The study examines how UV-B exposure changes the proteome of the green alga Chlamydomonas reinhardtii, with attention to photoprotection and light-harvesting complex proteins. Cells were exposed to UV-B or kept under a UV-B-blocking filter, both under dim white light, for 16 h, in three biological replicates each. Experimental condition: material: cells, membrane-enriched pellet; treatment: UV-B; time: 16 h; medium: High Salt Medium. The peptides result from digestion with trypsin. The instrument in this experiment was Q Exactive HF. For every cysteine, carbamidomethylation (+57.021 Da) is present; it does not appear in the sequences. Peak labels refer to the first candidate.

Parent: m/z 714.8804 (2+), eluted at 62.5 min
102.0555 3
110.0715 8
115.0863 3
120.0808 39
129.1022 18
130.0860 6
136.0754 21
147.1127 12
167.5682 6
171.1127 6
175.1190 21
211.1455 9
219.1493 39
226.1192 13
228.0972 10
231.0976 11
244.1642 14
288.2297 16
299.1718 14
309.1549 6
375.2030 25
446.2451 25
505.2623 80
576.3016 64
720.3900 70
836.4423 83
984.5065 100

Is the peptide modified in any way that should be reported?
Negative.

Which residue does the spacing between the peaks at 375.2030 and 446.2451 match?
The match is alanine (A): gap 71.0421, residue mass 71.0371.

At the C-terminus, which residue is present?
Lysine, K.

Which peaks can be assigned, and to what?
[(147.11, "y1"), (505.26, "y4"), (576.30, "y5"), (836.44, "y7"), (375.20, "b3"), (446.25, "b4"), (129.10, "y1-H2O"), (130.09, "y1-NH3"), (219.15, "a2"), (299.17, "int. VQA"), (102.06, "imm E"), (120.08, "imm F")]

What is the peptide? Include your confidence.
FVQAFFLATQEK
Confidence: very strong, 99%
Could also be: none

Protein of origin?
NTF2 domain-containing protein (CHLRE_02g092400v5, A0A2K3E1D1), residues 108 to 119.

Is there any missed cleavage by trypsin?
Missed sites: 0.

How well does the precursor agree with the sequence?
+0.9 ppm, based on a calculated m/z of 714.8797.